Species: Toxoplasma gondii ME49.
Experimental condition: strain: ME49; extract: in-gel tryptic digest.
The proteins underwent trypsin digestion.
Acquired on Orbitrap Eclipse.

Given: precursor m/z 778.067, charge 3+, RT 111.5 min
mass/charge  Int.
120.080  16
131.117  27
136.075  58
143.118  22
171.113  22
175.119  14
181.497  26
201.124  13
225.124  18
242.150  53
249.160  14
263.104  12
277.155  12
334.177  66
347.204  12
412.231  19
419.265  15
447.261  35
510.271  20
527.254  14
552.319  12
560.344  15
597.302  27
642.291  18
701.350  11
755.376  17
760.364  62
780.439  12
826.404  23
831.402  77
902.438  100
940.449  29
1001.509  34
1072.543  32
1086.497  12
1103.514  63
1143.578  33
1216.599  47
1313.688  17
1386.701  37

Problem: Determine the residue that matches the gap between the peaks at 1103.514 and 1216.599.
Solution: The observed gap, 113.085, agrees with the residue mass of leucine or isoleucine (L/I), 113.084.

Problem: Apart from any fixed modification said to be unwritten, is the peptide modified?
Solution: No reportable modification.

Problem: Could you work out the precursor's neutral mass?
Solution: Computed: 2331.179 Da. Method: (m/z − 1.00728) × 3.

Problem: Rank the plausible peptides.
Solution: {"LQFDITDLGIIYNALDDHQK": "secure, 99%"}

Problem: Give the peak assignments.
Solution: 1103.514 -> y9 | 136.075 -> immonium Y | 242.150 -> b2 | 1216.599 -> y10 | 1386.701 -> y12 | 447.261 -> internal GIIY | 940.449 -> y8 | 826.404 -> y7 | 412.231 -> y3 | 225.124 -> b2-NH3 | 642.291 -> y5 | 755.376 -> y6 | 120.080 -> immonium F | 527.254 -> y4 | 1086.497 -> y9-NH3 | 701.350 -> b6-NH3

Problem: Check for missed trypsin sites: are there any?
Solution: Missed sites: 0.

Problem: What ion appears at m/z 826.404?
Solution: The ion at m/z 826.404 is y7, corresponding to the last 7 residues (ALDDHQK), charge 1+.